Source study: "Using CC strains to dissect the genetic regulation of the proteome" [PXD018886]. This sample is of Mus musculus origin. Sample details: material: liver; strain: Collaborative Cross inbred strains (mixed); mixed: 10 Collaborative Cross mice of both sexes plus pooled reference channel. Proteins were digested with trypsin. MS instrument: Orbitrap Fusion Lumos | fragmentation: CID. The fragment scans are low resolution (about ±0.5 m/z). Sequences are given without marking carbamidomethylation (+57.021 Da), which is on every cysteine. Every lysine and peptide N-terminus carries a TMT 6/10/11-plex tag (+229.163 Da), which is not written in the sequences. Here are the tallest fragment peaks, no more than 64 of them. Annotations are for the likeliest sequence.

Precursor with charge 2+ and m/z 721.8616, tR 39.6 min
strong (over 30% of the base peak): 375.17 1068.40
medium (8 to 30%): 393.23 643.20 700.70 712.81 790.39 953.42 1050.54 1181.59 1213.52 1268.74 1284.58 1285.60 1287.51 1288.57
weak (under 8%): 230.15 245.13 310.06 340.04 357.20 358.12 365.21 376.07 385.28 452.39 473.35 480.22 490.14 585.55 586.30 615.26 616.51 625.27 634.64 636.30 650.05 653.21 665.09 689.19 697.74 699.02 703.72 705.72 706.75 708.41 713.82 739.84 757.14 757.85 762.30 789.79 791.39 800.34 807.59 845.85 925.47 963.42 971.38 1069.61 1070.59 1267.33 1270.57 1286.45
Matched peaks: y3 (375.17) | y5 (653.21) | y6 (800.34) | y7 (963.42) | y8 (1050.54) | b1 (393.23) | b2 (480.22) | b3 (643.20) | b4 (790.39) | b5 (953.42) | b6 (1068.40) | b7 (1181.59) | b8 (1268.74) | y2-NH3 (245.13) | y3-H2O (357.20) | y5-NH3 (636.30) | b3-H2O (625.27) | a1 (365.21) | a3 (615.26) | a4 (762.30) | p-H2O++ (712.81) | y3 M+1 (376.07) | b4 M+1 (791.39)
Ranked matches:
#1 YSYFYDLSR: almost certain
Bonds covered: 8 of 8
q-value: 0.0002
From protein: Neuroblastoma amplified sequence (Nbas, E9Q411)